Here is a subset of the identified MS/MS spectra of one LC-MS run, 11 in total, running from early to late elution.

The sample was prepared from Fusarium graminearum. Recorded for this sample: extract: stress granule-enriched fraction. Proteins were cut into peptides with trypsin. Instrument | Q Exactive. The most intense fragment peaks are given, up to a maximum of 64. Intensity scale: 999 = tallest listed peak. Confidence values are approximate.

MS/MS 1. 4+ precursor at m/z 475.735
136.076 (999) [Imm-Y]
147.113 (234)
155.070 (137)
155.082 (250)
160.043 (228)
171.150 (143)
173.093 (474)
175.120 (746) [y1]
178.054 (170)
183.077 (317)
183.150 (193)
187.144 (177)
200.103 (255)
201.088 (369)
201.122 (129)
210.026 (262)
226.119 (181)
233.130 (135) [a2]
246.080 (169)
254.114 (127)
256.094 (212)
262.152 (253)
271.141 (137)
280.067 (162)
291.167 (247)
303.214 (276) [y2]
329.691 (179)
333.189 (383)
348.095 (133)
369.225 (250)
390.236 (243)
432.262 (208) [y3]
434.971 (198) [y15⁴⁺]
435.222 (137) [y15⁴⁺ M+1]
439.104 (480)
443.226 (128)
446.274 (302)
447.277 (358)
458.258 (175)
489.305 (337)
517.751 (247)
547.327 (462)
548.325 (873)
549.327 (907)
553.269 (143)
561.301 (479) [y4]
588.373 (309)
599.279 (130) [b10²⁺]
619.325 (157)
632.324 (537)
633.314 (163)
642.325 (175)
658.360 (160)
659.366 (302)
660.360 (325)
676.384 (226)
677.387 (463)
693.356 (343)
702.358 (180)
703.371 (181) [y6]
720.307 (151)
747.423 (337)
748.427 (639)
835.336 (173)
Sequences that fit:
- YPLKDHAEENAAEEKR, 0.90
Chemical formula: C81H126N24O29 | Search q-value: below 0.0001 | Measured neutral mass: 1898.911 Da

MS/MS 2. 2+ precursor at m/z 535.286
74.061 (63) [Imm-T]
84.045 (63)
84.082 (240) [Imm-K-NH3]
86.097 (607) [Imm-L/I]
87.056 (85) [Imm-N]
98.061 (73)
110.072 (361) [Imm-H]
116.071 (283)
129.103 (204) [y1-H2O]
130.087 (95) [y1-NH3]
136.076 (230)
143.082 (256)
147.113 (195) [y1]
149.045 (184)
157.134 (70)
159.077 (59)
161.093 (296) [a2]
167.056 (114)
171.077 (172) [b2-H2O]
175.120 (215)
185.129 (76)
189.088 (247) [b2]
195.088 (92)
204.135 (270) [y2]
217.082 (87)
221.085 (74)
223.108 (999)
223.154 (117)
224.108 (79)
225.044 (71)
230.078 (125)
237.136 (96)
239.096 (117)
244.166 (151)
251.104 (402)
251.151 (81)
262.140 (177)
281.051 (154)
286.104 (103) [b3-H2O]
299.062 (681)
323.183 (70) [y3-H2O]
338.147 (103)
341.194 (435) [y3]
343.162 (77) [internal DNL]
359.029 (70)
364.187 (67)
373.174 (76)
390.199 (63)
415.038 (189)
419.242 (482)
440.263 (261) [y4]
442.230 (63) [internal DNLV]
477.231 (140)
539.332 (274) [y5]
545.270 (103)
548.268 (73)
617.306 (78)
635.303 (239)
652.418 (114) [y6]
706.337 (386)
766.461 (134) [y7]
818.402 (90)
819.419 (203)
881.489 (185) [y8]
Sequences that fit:
- STDNLVVHGK, 0.99
Chemical formula: C45H76N14O16 | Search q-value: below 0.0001 | Measured neutral mass: 1068.557 Da
Probably mixed in: SYIASASQDK, charge 2, m/z 535.26; its peaks: 251.104 (b2); 262.140 (y2); 364.187 (b3); 390.199 (y3); 477.231 (y4); 548.268 (y5); 635.303 (y6); 706.337 (y7); 819.419 (y8)

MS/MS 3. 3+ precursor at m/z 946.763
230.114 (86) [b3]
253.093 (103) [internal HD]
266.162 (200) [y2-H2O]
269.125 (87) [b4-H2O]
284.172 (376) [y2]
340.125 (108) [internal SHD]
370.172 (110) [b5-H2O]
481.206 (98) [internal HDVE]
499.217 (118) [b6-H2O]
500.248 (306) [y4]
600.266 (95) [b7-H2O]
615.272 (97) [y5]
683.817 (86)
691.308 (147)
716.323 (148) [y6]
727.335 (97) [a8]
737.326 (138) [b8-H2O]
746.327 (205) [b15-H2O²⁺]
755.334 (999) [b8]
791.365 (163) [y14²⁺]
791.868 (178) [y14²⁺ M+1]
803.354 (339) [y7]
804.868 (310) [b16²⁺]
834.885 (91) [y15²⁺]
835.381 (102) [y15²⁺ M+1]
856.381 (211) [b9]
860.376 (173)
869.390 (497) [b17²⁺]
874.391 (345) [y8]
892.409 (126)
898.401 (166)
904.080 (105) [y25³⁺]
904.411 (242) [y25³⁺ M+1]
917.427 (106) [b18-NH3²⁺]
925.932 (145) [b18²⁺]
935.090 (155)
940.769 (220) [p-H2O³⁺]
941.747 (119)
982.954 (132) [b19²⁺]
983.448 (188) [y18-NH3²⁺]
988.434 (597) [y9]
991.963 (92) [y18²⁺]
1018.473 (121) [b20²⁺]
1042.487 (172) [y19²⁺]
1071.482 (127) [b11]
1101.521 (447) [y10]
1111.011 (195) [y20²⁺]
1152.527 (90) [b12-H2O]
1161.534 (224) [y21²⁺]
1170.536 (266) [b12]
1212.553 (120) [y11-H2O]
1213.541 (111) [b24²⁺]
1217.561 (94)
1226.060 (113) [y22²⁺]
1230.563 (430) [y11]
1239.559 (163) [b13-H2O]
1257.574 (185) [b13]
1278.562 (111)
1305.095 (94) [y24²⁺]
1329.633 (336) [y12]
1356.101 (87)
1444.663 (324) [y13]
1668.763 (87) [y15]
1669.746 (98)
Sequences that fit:
- GATGTETHTSQVSHDVELNASTDSEHK, 0.99
Chemical formula: C114H180N36O49 | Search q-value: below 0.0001 | Measured neutral mass: 2837.267 Da

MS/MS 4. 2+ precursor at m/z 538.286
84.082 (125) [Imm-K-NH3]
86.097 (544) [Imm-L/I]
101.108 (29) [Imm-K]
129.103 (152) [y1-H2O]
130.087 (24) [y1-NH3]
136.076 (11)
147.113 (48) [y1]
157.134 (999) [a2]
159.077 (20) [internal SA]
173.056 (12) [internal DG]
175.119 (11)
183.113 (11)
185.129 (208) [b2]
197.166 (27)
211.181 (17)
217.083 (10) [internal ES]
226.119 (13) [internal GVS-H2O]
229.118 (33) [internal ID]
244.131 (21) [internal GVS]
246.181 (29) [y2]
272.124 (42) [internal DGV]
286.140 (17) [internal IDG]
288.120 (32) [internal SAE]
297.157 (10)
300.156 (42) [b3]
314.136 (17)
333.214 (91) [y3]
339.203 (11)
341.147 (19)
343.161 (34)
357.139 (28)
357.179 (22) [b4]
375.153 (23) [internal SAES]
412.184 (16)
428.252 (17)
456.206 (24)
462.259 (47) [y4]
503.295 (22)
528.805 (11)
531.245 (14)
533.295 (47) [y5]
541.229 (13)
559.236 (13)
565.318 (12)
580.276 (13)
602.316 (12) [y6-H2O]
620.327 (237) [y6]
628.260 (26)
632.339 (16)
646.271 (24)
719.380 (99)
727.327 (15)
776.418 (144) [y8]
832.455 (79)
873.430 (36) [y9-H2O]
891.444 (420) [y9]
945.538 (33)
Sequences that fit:
- AIDGVSAESVK, 0.99
Chemical formula: C45H78N12O18 | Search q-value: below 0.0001 | Measured neutral mass: 1074.557 Da

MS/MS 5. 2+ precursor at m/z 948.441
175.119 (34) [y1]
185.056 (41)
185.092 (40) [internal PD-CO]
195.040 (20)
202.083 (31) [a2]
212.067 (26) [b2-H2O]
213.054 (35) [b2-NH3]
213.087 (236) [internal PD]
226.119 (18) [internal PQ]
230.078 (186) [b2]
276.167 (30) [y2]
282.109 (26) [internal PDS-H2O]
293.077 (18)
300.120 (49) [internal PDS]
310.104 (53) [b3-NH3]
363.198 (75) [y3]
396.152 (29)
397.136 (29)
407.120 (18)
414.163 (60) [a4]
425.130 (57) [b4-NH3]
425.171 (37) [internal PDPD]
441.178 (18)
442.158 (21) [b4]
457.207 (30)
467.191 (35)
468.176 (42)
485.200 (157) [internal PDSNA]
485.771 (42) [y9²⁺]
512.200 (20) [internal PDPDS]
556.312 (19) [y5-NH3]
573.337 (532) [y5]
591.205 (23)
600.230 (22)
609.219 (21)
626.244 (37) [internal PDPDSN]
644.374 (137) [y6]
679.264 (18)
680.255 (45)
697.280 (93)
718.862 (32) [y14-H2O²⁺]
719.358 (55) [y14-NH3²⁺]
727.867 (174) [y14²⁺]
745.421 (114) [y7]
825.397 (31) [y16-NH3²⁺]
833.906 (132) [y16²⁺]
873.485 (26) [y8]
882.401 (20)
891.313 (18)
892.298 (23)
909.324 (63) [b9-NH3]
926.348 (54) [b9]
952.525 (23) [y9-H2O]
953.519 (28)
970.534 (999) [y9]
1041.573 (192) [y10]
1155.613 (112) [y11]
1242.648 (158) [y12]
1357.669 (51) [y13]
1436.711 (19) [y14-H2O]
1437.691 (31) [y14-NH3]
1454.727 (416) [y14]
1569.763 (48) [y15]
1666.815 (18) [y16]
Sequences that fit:
- DNPDPDSNAPQTAPLSTR, 0.99
Chemical formula: C77H122N24O32 | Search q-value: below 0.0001 | Measured neutral mass: 1894.867 Da

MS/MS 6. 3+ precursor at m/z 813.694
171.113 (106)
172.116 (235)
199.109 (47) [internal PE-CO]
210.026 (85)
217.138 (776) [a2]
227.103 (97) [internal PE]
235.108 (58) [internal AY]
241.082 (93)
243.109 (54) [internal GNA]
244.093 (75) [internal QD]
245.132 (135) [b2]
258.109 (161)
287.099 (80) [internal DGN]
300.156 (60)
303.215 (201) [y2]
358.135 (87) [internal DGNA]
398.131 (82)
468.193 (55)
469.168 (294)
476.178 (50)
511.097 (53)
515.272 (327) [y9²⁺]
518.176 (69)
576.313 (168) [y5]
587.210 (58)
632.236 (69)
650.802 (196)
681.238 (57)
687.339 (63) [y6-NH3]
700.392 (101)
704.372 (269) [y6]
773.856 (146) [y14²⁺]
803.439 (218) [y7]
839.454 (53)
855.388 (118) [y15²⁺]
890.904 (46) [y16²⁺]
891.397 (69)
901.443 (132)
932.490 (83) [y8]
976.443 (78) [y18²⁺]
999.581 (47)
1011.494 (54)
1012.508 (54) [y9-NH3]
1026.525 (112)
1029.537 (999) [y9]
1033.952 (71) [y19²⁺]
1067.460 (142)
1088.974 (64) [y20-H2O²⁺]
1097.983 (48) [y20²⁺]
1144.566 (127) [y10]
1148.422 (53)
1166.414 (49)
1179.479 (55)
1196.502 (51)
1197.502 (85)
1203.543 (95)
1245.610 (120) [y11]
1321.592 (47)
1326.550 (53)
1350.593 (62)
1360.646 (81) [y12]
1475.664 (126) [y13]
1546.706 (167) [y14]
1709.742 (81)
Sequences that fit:
- MIQDGNAYADDTDPEVQSADRK, 0.99
Chemical formula: C99H155N29O41S | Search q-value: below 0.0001 | Measured neutral mass: 2438.060 Da

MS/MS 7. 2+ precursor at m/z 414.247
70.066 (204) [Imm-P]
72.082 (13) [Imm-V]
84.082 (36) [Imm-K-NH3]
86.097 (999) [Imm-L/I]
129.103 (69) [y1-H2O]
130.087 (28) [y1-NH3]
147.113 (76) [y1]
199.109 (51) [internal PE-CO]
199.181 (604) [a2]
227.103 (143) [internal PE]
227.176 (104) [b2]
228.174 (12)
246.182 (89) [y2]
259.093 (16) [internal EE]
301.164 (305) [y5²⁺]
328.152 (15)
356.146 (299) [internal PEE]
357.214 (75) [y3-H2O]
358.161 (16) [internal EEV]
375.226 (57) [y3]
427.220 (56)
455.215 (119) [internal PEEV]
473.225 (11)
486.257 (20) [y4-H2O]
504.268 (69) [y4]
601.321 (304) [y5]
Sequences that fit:
- LLPEEVK, 0.99
Chemical formula: C38H66N8O12 | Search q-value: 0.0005 | Measured neutral mass: 826.479 Da

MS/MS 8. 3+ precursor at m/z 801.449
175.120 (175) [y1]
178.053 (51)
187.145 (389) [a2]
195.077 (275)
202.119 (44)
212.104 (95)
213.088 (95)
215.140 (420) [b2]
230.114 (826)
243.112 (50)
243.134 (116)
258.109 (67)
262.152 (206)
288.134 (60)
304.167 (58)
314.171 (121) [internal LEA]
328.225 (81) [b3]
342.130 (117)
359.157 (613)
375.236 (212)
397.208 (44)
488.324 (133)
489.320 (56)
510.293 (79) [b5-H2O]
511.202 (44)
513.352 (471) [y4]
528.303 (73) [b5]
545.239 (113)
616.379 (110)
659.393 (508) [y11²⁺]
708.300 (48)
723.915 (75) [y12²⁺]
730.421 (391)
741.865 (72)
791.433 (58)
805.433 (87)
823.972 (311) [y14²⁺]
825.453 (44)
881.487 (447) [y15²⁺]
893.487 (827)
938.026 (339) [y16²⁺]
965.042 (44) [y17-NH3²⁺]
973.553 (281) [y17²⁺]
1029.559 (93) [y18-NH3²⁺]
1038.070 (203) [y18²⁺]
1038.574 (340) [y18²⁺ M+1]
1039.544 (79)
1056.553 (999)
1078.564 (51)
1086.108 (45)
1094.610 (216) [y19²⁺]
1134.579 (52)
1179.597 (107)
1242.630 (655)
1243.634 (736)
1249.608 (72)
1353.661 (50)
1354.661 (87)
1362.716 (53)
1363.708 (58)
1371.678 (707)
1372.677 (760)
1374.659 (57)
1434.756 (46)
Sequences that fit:
- TLLEAIDSIEPPKRPNDKPLR, 0.99
Chemical formula: C106H180N30O33 | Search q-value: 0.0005 | Measured neutral mass: 2401.325 Da
Probably mixed in: TQEWYYNQIISR, charge 2, m/z 800.89; its peaks: 230.114 (b2); 262.152 (y2); 359.157 (b3); 375.236 (y3); 488.324 (y4); 545.239 (b4); 616.379 (y5); 708.300 (b5); 730.421 (y6); 893.487 (y7); 1056.553 (y8); 1242.630 (y9); 1371.678 (y10)

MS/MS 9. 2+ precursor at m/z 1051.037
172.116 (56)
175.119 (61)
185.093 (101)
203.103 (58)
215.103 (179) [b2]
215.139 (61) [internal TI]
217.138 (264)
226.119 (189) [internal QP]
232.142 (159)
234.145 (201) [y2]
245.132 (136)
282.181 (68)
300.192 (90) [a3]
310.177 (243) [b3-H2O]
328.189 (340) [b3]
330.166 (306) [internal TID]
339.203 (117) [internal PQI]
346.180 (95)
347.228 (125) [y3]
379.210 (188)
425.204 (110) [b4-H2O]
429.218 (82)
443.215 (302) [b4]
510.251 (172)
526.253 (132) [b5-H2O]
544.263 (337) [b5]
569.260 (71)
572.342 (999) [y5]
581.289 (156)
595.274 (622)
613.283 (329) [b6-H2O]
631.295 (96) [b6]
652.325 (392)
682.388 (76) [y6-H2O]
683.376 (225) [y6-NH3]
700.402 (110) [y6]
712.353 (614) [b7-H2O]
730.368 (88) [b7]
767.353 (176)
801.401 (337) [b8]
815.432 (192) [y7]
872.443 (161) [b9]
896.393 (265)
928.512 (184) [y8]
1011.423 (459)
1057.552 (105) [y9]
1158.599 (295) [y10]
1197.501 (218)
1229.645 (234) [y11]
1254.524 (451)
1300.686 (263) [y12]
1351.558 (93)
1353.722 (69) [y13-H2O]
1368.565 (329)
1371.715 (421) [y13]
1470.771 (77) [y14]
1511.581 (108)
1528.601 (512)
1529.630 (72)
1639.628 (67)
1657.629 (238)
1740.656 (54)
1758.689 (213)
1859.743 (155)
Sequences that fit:
- [Acetyl]-ATIDTSVAAATEIDQPQISK, 0.99
Chemical formula: C89H149N23O35 | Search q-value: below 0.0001 | Measured neutral mass: 2100.059 Da

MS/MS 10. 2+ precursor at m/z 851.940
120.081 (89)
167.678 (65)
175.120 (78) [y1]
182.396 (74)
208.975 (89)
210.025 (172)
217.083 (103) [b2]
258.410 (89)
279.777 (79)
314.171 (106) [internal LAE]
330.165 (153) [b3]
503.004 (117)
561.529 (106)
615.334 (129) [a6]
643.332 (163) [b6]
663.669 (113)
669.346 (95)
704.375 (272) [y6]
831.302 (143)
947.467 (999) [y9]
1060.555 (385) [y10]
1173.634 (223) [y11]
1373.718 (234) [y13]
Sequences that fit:
- TDLAELIGADLGVMER, 0.90
Chemical formula: C72H123N19O26S | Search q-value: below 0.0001 | Measured neutral mass: 1701.865 Da

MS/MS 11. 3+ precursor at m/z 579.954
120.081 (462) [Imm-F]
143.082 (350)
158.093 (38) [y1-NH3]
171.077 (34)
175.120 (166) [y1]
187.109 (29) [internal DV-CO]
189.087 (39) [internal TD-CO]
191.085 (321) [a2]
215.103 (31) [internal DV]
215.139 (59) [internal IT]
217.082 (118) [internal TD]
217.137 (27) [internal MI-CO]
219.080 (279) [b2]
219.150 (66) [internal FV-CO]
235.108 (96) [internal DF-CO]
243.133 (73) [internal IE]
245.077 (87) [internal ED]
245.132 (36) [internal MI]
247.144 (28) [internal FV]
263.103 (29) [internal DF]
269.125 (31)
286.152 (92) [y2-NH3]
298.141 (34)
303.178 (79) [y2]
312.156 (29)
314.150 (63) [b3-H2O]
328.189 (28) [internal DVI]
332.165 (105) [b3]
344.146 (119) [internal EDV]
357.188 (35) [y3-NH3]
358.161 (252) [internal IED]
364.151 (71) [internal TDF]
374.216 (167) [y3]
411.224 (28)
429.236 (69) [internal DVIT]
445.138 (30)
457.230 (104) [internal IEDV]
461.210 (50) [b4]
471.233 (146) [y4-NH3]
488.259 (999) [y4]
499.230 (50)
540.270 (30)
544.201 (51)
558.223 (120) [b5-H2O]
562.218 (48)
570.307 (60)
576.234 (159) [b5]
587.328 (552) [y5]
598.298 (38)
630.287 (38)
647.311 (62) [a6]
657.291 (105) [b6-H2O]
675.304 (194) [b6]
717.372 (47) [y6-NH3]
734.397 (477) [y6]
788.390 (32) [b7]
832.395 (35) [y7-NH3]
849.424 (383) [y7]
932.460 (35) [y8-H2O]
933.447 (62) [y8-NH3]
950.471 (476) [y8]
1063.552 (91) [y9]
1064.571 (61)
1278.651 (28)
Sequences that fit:
- SMIEDVITDFVNAQR, 0.99
Chemical formula: C74H120N20O26S | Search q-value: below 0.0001 | Measured neutral mass: 1736.840 Da